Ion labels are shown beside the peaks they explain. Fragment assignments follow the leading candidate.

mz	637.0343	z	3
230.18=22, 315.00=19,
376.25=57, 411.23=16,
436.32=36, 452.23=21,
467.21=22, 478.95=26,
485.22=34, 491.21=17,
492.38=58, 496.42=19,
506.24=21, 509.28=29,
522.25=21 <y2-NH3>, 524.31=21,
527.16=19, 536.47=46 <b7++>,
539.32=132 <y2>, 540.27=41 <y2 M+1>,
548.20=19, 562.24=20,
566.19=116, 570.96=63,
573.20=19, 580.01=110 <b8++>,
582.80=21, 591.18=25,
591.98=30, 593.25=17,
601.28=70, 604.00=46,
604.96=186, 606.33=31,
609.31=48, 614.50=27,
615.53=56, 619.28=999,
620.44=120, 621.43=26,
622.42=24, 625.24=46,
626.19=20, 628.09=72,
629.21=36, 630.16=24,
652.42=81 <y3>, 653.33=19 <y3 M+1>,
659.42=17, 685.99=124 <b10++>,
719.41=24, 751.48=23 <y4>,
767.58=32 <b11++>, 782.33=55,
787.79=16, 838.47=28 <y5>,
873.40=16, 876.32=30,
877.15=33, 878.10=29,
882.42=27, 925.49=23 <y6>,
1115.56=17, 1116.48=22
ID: [TMT6plex]-RNQENISSVLYK[TMT6plex], probability 0.99
Mods: a TMT 6/10/11-plex tag on the N-terminus and a TMT 6/10/11-plex tag on K12
Chemical formula: C78[13C]8H143N21[15N]2O25
Calculated monoisotopic mass: 1908.0835 Da
Explained intensity: 19%
Bond coverage: 6 of 11
Protein: Nebulin (Neb, A0A571BF58)
Residues whose order the peaks leave open: R1-I6

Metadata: The biological source of the sample is Mus musculus. Proteolytic enzyme: trypsin. These are CID spectra acquired on Orbitrap Fusion Lumos. Fragments were measured at unit resolution, so match them within 0.5 m/z.